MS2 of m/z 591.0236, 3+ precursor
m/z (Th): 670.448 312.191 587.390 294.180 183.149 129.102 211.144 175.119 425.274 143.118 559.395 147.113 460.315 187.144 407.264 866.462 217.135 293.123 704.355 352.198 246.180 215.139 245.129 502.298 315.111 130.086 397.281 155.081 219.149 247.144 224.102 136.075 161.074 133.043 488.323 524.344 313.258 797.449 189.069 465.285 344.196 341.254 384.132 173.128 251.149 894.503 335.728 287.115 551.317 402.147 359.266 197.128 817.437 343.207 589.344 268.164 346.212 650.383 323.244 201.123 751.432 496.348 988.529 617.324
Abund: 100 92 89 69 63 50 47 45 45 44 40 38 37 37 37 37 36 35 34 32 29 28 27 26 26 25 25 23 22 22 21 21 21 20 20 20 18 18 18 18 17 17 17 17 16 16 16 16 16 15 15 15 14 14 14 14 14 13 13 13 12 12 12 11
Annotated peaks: y1+ +K 147.113; y2+ +V 246.180; y3+ +I 359.266; y4+ +T 460.315; y6+ +PL 670.448; y6++ 335.728; b3+ +KIV 341.254; b4+ +F 488.323; b5+ +V 587.390; b9+ 988.529; y1-H2O+ 129.102; y1-NH3+ 130.086; b3-H2O+ 323.244; a3+ 313.258; a5+ 559.395; int. PLT-H2O 294.180; int. PLT 312.191; int. PGC[Carbamidomethyl] 315.111; int. FVP 344.196; int. VFV 346.212; int. PGC[Carbamidomethyl]S 402.147; int. IPLT 425.274; int. PLTIV 524.344; Imm-C(cam) 133.043
Proposed peptide: KIVFVPGC[Carbamidomethyl]SIPLTIVK
Confidence: secure, 99%
Intensity explained: 46%
Cleavages seen: 9 of 15
From protein: Arginine--tRNA ligase, cytoplasmic (RARS1, P54136)
Position in protein: 362-377
Organism: Homo sapiens
Neutral mass: 1770.049 Da

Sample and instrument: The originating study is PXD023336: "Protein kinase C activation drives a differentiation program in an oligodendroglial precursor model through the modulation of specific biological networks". Source species: Homo sapiens. Sample details: strain: MO3.13 oligodendroglial cell line; material: cells; treatment: untreated control; medium: DMEM high glucose with 10% FBS. Protein digestion was performed with trypsin. Instrument: Q Exactive, HCD.